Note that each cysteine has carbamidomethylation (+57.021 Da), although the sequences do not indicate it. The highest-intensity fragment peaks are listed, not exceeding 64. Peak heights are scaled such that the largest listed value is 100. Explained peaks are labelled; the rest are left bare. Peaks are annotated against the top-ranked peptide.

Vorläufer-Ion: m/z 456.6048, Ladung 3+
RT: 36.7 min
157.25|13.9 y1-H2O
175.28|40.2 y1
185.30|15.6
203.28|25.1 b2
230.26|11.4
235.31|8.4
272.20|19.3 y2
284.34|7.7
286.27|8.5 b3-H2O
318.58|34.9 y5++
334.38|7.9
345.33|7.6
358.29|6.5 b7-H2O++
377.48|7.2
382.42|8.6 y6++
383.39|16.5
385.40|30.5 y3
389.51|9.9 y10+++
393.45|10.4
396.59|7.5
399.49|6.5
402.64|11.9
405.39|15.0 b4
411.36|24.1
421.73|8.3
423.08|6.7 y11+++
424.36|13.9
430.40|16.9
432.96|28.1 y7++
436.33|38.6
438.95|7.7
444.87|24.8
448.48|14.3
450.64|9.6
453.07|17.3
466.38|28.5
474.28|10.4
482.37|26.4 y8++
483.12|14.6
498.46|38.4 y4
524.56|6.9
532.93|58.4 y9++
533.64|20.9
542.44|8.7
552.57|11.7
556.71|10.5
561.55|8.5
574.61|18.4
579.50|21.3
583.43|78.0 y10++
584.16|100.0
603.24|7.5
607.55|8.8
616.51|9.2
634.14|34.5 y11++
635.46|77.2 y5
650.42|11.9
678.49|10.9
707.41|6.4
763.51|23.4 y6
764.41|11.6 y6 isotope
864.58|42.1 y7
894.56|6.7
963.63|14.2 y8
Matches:
- TTTTVTKHILPR (high)
Modified residues: none; Monoisotopic mass: 1366.7932 Da; Error: -0.5 ppm; Share of listed intensity explained: 51%; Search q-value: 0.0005; Protein: LIM domain-binding protein 3 isoform X1 (LDB3, A0A6J0ULN4); Protein positions: 560-571; Species: Pogona vitticeps; Stretches of unproven order: none

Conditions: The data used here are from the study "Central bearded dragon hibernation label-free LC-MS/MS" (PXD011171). Sample: Pogona vitticeps. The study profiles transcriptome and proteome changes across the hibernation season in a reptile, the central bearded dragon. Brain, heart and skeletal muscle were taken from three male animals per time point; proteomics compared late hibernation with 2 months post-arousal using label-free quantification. Proteolysis: trypsin. Spectra from Orbitrap Fusion Lumos. The fragment scans are low resolution (about ±0.5 m/z).